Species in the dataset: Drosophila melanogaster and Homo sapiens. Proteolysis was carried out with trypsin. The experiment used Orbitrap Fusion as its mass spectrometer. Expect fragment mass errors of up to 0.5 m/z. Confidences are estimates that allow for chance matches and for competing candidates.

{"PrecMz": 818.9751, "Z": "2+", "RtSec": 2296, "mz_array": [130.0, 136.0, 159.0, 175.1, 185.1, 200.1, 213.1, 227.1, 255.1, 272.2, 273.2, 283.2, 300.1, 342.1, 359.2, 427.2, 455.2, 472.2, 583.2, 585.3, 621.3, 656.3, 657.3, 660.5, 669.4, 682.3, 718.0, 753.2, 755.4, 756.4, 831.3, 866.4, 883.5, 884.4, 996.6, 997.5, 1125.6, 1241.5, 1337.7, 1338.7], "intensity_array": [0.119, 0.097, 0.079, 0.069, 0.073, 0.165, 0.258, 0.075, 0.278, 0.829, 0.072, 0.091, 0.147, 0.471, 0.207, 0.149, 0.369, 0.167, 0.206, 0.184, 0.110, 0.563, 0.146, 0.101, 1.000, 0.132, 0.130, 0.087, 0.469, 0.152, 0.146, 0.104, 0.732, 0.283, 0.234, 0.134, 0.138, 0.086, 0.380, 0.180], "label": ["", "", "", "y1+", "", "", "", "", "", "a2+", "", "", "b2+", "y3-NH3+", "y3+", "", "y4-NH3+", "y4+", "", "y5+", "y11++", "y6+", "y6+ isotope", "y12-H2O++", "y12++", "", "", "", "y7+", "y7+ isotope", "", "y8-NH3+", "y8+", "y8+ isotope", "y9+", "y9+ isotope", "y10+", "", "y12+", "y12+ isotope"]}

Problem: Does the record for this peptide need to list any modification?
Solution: No.

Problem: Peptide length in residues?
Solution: It has 14 residues.

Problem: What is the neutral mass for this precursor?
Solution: 1635.936 Da. Working: subtract the proton mass 1.00728 from the m/z, then multiply by 2.

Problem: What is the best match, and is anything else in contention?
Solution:
1) WLPDEIQVALLAIR (confidence 99%)

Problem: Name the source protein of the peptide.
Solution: REST corepressor (CoRest, Q59E36, Drosophila melanogaster), residues 307 to 320; it is shared, with other genes numbering 1.

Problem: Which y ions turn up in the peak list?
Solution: y1, y3, y4, y5, y6, y7, y8, y9, y10, y11 and y12.

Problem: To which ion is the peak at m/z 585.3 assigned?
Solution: The signal at m/z 585.3 is annotated y5+: the last 5 residues (LLAIR), charge 1+.

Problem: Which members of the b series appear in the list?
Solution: b2.